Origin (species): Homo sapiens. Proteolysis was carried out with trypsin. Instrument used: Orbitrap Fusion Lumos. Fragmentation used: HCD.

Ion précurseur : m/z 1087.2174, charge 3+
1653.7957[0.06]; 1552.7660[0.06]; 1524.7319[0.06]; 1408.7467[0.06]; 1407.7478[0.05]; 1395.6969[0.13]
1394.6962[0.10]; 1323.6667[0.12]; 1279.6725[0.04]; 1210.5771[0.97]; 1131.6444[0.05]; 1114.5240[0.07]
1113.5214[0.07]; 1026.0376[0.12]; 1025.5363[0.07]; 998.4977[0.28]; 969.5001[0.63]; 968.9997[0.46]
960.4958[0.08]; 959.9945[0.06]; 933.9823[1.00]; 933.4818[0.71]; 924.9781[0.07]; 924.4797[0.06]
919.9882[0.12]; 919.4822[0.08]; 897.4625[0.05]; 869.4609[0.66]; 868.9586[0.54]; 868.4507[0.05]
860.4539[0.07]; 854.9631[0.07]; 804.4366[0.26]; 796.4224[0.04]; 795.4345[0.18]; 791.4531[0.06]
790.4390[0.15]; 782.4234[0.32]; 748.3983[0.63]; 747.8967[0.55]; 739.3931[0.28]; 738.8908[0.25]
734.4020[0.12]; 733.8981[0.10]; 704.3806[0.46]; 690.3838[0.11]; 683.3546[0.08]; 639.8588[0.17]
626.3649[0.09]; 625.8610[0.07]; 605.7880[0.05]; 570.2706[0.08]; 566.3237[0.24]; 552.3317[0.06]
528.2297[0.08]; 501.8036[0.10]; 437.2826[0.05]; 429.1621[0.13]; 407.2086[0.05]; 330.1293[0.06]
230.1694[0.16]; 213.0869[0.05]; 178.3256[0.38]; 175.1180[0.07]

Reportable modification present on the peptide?
Yes, modified as follows: a TMT 6/10/11-plex tag on the N-terminus and a TMT 6/10/11-plex tag on K3.

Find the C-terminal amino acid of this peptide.
Arginine, symbol R.

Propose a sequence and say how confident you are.
(+229.16)-GTK(+229.16)QEEFESIEEALPDTDVLYMTR [0.99]

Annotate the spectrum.
175.1180 y1 | 407.2086 y3 | 570.2706 y4 | 683.3546 y5 | 782.4234 y6 | 998.4977 y8 | 1113.5214 y9 | 1210.5771 y10 | 605.7880 y10^2 | 1323.6667 y11 | 1394.6962 y12 | 437.2826 b4^2 | 501.8036 b5^2 | 1131.6444 b6 | 566.3237 b6^2 | 639.8588 b7^2 | 1407.7478 b8 | 704.3806 b8^2 | 747.8967 b9^2 | 804.4366 b10^2 | 868.9586 b11^2 | 933.4818 b12^2 | 968.9997 b13^2 | 1025.5363 b14^2 | 738.8908 b9-H2O^2 | 795.4345 b10-H2O^2 | 860.4539 b11-NH3^2 | 924.4797 b12-H2O^2 | 959.9945 b13-H2O^2 | 213.0869 internal-PD | 330.1293 internal-EEA | 429.1621 internal-PDTD | 528.2297 internal-PDTDV | 230.1694 cleaved tag | 739.3931 b9-H2O^2 iso1 | 748.3983 b9^2 iso1 | 869.4609 b11^2 iso1 | 924.9781 b12-H2O^2 iso1 | 933.9823 b12^2 iso1 | 960.4958 b13-H2O^2 iso1 | 969.5001 b13^2 iso1 | 1026.0376 b14^2 iso1 | 1114.5240 y9 iso1 | 1395.6969 y12 iso1 | 1408.7467 b8 iso1

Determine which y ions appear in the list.
y1, y3, y4, y5, y6, y8, y9, y10, y11 and y12.

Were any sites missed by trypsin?
Total missed: 1 (after K3).

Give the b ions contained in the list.
b4, b5, b6, b7, b8, b9, b10, b11, b12, b13 and b14.